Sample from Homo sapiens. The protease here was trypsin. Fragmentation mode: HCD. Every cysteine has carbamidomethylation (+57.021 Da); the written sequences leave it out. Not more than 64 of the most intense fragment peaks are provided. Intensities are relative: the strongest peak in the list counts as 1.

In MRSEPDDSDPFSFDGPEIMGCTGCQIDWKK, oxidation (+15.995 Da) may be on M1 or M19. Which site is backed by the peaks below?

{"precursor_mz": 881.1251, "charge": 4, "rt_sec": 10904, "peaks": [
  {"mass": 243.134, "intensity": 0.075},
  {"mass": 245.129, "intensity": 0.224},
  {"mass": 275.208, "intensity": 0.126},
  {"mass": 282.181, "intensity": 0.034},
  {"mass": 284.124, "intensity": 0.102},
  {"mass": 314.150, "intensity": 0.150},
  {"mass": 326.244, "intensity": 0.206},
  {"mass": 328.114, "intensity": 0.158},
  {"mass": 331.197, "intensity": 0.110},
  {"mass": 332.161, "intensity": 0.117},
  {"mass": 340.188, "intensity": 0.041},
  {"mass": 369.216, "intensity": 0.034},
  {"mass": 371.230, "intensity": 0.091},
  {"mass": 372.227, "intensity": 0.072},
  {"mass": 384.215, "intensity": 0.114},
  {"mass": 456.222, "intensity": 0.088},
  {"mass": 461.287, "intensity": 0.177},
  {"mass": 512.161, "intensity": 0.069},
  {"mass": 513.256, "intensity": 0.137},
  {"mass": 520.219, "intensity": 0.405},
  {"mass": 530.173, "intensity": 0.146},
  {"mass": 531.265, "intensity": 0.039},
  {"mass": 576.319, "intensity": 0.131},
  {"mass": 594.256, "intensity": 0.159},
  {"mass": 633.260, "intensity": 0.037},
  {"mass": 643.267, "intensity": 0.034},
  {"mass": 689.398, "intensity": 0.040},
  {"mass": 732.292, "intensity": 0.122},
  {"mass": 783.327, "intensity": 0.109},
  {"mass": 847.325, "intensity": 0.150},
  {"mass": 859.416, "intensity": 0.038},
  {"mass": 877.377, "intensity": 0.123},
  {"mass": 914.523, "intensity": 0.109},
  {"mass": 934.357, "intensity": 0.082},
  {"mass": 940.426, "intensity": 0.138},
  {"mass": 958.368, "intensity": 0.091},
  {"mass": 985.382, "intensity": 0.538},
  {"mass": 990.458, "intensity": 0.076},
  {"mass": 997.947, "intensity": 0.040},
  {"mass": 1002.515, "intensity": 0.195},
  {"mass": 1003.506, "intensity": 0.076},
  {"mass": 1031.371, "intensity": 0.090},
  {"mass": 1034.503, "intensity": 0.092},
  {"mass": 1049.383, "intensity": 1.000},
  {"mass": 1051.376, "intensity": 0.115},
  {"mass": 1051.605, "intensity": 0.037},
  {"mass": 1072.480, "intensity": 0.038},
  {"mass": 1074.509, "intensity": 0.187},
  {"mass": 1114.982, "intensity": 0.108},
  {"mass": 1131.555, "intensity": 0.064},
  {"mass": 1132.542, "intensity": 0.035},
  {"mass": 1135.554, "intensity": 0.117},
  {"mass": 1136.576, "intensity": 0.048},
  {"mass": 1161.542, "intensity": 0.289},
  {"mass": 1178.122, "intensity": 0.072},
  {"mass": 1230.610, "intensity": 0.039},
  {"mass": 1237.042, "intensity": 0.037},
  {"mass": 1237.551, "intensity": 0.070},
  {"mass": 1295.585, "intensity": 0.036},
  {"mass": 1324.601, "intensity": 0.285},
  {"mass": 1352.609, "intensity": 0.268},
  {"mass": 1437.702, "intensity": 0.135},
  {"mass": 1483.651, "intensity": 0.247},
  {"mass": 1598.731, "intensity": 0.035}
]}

Evidence: b4 at 520.219, b9 at 1049.383 and y12 at 1483.651. Fits M1. Does not fit M19. Assigned site M1: M(ox)RSEPDDSDPFSFDGPEIMGCTGCQIDWKK.

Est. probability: 0.99
Fragment annotation:
| m/z | ion |
|---|---|
| 275.208 | y2 +KK |
| 461.287 | y3 +W |
| 576.319 | y4 +D |
| 689.398 | y5 +I |
| 1034.503 | y8 +GCQ |
| 1135.554 | y9 +T |
| 1295.585 | y10 +C |
| 1352.609 | y11 +G |
| 1483.651 | y12 +M |
| 940.426 | y16(2+) |
| 997.947 | y17(2+) +D |
| 1114.982 | y19(2+) +SF |
| 1237.042 | y21(2+) +PF |
| 520.219 | b4 |
| 732.292 | b6 +PD |
| 847.325 | b7 +D |
| 934.357 | b8 +S |
| 1049.383 | b9 +D |
| 456.222 | b4-64 |
| 783.327 | b7-64 |
| 985.382 | b9-64 |
| 1031.371 | b9-18 |
| 243.134 | int(EI) |
| 245.129 | int(PF) |
| 284.124 | int(GPE) |
| 314.150 | int(PFS-18) |
| 328.114 | int(PDD) |
| 332.161 | int(PFS) |
| 340.188 | int(PEI) |
| 530.173 | int(PDDSD) |
| 594.256 | int(PFSFD) |
| 1237.551 | y21(2+) iso1 |